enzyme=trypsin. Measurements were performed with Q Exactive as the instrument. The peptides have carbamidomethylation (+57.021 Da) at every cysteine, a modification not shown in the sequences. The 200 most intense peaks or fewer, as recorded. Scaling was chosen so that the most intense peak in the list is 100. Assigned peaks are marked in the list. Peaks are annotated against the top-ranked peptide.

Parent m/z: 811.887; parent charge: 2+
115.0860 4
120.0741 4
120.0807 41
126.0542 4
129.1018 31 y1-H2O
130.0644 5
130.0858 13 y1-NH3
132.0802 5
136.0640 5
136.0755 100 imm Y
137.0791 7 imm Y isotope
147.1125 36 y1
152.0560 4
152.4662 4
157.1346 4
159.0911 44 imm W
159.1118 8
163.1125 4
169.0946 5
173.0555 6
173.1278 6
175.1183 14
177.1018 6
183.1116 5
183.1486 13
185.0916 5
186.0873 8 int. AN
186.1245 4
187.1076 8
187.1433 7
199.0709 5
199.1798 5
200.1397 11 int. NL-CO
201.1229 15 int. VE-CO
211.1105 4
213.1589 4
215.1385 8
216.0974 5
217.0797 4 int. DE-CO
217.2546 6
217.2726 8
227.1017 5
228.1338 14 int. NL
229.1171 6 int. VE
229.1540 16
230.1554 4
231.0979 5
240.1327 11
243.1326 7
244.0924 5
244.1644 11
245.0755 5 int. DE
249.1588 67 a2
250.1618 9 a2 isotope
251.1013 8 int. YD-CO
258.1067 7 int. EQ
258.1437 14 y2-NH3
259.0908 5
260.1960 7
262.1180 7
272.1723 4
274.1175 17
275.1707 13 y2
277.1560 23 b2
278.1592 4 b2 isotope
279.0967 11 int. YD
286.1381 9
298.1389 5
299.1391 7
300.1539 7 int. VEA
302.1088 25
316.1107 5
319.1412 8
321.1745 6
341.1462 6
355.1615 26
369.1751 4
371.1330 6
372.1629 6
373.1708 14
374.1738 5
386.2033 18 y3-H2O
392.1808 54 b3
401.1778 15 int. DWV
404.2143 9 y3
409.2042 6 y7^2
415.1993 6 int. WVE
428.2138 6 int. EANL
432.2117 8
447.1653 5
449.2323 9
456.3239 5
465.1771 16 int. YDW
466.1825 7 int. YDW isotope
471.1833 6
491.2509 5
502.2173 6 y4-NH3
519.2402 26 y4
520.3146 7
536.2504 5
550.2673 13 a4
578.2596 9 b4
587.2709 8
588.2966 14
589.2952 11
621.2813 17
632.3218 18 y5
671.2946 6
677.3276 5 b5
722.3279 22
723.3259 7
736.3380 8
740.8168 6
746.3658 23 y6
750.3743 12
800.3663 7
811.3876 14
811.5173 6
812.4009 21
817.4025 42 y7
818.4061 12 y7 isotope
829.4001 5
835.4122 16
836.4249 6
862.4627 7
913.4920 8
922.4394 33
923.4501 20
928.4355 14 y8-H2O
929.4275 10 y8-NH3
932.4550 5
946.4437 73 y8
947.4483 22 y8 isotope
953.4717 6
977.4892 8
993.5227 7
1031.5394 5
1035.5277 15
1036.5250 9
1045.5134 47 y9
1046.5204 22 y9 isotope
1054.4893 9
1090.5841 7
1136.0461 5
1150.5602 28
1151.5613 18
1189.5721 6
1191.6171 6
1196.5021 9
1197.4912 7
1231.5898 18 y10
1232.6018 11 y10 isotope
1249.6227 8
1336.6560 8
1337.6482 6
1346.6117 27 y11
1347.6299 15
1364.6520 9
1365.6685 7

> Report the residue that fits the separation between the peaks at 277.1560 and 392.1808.
gap=115.0248; residue=aspartate (D); residue mass=115.0269

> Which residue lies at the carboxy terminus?
The residue is lysine (K).

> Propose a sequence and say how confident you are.
- IYDWVEANLDEQK (confidence 99%)